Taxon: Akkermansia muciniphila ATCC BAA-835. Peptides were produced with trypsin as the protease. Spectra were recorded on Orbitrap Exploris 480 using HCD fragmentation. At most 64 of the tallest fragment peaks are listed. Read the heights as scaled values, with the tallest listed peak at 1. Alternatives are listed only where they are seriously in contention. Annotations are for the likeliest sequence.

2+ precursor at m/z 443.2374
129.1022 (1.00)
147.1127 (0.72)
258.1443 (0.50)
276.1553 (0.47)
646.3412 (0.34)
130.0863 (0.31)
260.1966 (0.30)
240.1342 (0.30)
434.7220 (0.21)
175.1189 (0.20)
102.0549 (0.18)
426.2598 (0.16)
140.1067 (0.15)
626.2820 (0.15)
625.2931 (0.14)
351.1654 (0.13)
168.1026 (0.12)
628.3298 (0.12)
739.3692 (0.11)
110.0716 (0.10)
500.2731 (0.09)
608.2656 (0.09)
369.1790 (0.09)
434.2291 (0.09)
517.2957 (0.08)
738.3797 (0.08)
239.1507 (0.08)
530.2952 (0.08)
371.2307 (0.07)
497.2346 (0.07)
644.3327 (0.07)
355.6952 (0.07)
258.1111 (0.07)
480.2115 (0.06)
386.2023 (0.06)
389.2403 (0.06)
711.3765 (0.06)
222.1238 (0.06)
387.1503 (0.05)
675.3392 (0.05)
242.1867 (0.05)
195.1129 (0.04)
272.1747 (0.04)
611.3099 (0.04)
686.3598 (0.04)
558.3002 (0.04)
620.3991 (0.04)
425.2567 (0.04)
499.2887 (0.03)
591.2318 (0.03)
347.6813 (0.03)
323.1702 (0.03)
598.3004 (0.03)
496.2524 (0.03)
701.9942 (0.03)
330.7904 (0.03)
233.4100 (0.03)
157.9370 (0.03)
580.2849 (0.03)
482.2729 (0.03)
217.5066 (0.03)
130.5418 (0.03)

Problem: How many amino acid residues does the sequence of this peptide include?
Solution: It contains 7 residues.

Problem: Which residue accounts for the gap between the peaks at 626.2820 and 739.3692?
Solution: The observed gap, 113.0872, agrees with the residue mass of leucine or isoleucine (L/I), 113.0841.

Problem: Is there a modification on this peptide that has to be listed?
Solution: Yes. The peptide carries the following: cyclisation to pyroglutamate on the N-terminus.

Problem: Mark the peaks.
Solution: y1 +K 147.1127 | y2 +L 260.1966 | y3 +E 389.2403 | y4 +Q 517.2957 | y5 +E 646.3412 | b2 +(-17.03)-QK 240.1342 | b3 +E 369.1790 | b4 +Q 497.2346 | b5 +E 626.2820 | b6 +L 739.3692 | y1-H2O 129.1022 | y1-NH3 130.0863 | y2-H2O 242.1867 | y3-H2O 371.2307 | y4-H2O 499.2887 | y4-NH3 500.2731 | y5-H2O 628.3298 | b2-H2O 222.1238 | b3-H2O 351.1654 | b4-NH3 480.2115 | b5-H2O 608.2656 | precursor-H2O++ 434.2291 | precursor-NH3++ 434.7220 | KE internal 258.1443 | KEQ internal 386.2023 | EQE internal 387.1503 | imm. E 102.0549

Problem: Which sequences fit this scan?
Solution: (-17.03)-QKEQELK
Chance of being right: 0.99
Also possible: none close

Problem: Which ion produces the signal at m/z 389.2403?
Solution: It is y3 at m/z 389.2403: the last 3 residues (ELK), charge 1+.

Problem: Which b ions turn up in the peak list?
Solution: b2, b3, b4, b5 and b6.

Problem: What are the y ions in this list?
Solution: y1, y2, y3, y4 and y5.

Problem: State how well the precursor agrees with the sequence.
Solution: -0.1 ppm, based on a calculated m/z of 443.2374.